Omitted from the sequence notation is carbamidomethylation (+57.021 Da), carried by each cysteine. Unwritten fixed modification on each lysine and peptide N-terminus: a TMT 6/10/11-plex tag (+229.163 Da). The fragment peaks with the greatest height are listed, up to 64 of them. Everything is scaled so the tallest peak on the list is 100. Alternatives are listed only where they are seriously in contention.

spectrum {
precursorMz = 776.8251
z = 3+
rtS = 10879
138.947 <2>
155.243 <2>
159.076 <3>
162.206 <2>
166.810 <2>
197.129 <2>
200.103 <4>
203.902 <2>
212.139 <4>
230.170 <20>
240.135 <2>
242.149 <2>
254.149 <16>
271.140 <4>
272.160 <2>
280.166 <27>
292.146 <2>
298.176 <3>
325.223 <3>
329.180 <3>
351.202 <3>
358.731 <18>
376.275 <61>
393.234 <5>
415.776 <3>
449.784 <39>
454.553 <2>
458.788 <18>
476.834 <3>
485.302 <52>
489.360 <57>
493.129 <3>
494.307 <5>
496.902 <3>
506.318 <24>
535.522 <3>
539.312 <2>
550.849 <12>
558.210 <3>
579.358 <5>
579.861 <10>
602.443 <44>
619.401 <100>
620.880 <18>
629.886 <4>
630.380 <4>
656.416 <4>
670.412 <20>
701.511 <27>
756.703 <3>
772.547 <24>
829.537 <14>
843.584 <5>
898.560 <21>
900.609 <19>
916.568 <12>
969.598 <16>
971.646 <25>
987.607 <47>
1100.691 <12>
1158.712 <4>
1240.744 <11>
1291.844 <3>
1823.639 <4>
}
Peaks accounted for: {"int SA": 159.076, "int AGA": 200.103, "intact tag": 230.170, "int ALG": 242.149, "int LSA-H2O": 254.149, "int AGAA": 271.140, "int LSA": 272.160, "int PLS-H2O": 280.166, "int PLS": 298.176, "int SALG": 329.180, "y1": 376.275, "b1": 393.234, "y2": 489.360, "b2": 506.318, "y3": 602.443, "b3": 619.401, "y4": 701.511, "y5": 772.547, "b5": 829.537, "y6": 843.584, "b6-H2O": 898.560, "y7": 900.609, "b6": 916.568, "b7-H2O": 969.598, "y8": 971.646, "b7": 987.607, "b8": 1100.691, "b10-H2O": 1240.744}
Candidates, best first:
* YLLPLSALGTVAGAAVLLK [0.99]
Mods: only the fixed ones; Error: -2.7 ppm; Bonds covered: 15 of 18; Source protein: Retinol dehydrogenase 13 (RDH13, Q8NBN7); Protein positions: 4-22; Protein's organism: Homo sapiens; Measured neutral mass: 2327.453 Da; Stretches of unproven order: P4-L5, G9-V11

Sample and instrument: The sample under study is from Homo sapiens. Sample details: material: lung tissue; clinical group: never-smoker lung adenocarcinoma without EGFR or ALK alteration; extract: tryptic peptides, high-pH reversed-phase fraction, global proteome; fraction: 18. The digestion used trypsin. Instrument: Q Exactive (fragmentation by HCD).